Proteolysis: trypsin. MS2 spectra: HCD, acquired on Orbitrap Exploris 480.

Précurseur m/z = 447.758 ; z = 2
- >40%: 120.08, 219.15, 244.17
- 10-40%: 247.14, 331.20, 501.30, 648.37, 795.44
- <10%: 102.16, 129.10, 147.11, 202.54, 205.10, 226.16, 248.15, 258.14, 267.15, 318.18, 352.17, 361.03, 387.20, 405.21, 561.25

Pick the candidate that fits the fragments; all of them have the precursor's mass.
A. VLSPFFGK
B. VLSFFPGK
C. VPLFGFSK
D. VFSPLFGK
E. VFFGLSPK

VFFGLSPK, labeled E.

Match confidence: 99%
Fragment ions:
mz,ion
147.11,y1
244.17,y2
331.20,y3
501.30,y5
648.37,y6
795.44,y7
247.14,b2
129.10,y1-H2O
226.16,y2-H2O
219.15,a2
205.10,int(FG)
258.14,int(GLS)
318.18,int(FGL)
352.17,int(FFG)
405.21,int(FGLS)
120.08,F immonium